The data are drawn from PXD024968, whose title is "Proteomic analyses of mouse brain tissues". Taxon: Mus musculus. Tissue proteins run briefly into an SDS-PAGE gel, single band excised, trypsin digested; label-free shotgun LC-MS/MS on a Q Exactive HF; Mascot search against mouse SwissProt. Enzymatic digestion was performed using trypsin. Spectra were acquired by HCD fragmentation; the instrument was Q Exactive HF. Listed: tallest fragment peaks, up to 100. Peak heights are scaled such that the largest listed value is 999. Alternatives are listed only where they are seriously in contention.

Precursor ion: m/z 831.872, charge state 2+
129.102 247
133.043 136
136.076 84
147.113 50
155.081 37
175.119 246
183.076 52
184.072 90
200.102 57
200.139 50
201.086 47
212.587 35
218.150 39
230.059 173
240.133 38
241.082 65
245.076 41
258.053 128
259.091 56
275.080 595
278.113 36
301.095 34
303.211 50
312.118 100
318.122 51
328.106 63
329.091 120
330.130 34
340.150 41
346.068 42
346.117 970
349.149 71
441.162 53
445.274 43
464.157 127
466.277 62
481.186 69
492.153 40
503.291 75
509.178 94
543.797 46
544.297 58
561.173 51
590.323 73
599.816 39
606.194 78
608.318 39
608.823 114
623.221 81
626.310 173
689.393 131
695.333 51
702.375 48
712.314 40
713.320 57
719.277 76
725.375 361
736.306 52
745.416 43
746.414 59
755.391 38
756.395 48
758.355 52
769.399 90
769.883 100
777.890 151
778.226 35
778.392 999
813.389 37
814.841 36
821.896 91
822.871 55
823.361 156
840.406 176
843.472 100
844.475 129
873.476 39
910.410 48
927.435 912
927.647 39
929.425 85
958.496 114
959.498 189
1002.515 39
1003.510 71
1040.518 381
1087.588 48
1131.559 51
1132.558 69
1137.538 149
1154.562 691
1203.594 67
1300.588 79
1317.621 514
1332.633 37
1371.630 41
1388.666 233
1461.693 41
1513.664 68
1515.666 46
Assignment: C[+57.0215]NAYNISDVC[+57.0215]YKR (0.99)
Elemental formula: C69H107N21O23S2
Calculated monoisotopic mass: 1661.7290 Da
Fragment assignments: 175.119 [y1]; 303.211 [y2]; 466.277 [y3]; 626.310 [y4]; 725.375 [y5]; 840.406 [y6]; 927.435 [y7]; 1040.518 [y8]; 1154.562 [y9]; 1317.621 [y10]; 1388.666 [y11]; 275.080 [b2]; 346.117 [b3]; 509.178 [b4]; 623.221 [b5]; 736.306 [b6]; 910.410 [y7-NH3]; 1137.538 [y9-NH3]; 1300.588 [y10-NH3]; 1371.630 [y11-NH3]; 258.053 [b2-NH3]; 328.106 [b3-H2O]; 329.091 [b3-NH3]; 492.153 [b4-NH3]; 606.194 [b5-NH3]; 719.277 [b6-NH3]; 133.043 [a1]; 318.122 [a3]; 481.186 [a4]; 822.871 [parent-H2O(2+)]; 823.361 [parent-NH3(2+)]; 278.113 [internal-YN]; 349.149 [internal-NAY]; 136.076 [imm(Y)]
Probably co-isolated: QAEEAEEQSNVNLAK [z=2] - 147.113 [y1]; 200.102 [b2]; 218.150 [y2]; 445.274 [y4]; 745.416 [y7]; 873.476 [y8]; 1002.515 [y9]; 1131.559 [y10]; 1513.664 [b14]